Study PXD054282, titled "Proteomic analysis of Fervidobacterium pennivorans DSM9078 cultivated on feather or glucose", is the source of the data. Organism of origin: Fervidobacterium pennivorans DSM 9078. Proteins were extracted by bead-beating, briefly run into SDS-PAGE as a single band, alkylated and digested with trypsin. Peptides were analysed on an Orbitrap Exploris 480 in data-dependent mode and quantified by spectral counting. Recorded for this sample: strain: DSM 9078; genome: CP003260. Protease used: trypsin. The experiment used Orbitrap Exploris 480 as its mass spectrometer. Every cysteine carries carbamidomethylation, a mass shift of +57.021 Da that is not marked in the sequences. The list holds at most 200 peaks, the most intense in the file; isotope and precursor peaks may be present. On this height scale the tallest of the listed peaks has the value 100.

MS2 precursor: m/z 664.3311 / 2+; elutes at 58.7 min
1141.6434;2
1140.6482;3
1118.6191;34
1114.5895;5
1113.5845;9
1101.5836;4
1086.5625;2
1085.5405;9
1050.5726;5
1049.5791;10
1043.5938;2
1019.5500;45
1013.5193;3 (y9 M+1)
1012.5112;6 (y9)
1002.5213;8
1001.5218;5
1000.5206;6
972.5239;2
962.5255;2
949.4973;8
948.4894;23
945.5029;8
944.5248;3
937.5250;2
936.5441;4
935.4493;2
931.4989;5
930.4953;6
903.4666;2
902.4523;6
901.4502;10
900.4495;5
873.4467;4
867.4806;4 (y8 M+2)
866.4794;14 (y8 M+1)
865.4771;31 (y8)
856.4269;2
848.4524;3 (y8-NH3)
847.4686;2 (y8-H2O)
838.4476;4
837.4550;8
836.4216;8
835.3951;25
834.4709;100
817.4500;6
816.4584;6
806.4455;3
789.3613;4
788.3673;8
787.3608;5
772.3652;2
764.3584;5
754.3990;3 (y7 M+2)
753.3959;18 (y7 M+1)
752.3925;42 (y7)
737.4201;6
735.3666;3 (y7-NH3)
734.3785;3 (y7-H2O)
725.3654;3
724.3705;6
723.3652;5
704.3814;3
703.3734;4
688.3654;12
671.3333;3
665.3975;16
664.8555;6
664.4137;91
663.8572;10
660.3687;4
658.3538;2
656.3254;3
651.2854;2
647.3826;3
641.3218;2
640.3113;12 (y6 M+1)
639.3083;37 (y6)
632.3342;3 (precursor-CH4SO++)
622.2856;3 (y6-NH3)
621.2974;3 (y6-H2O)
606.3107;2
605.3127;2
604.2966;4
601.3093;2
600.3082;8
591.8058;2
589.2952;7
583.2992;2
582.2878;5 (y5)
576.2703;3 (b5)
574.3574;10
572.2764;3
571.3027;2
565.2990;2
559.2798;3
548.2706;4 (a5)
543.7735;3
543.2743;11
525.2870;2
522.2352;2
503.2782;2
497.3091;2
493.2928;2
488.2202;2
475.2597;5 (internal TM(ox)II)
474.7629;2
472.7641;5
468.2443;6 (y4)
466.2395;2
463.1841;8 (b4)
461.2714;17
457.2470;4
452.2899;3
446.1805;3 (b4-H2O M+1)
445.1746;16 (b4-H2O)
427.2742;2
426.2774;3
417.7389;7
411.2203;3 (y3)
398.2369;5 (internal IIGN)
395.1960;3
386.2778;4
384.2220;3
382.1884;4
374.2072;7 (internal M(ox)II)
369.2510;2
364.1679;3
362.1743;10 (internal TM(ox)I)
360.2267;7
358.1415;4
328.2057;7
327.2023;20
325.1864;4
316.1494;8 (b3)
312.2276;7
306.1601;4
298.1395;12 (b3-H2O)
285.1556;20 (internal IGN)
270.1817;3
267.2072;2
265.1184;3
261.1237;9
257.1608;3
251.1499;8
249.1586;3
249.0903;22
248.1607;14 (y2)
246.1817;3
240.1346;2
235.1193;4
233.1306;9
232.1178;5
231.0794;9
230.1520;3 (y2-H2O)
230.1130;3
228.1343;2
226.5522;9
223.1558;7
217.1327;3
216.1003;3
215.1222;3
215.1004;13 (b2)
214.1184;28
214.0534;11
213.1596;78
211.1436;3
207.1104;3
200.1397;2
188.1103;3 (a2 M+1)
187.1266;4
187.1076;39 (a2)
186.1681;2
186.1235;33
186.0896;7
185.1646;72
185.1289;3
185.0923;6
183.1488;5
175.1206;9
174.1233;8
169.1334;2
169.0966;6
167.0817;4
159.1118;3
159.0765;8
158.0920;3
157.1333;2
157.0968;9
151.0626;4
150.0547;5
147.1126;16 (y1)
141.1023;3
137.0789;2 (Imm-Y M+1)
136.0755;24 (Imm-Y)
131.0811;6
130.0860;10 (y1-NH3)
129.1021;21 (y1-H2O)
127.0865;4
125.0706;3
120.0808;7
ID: DVTM(ox)IIGNGYTK, secure, 99%
Mods: oxidation on M4; Chemical formula: C57H94N14O20S; Calculated monoisotopic mass: 1326.6490 Da; Precursor mass error: -1.0 ppm; Explained intensity: 26%; Bonds covered: 10 of 11; Protein's organism: Fervidobacterium pennivorans; Residues the ladder does not order: D1-V2
Apparently also in the isolation window: NVLVIGTYAM(ox)TK [z=2] - b2 at 214.1184; b3 at 327.2023; y3 at 395.1960; y7 at 787.3608; y8 at 900.4495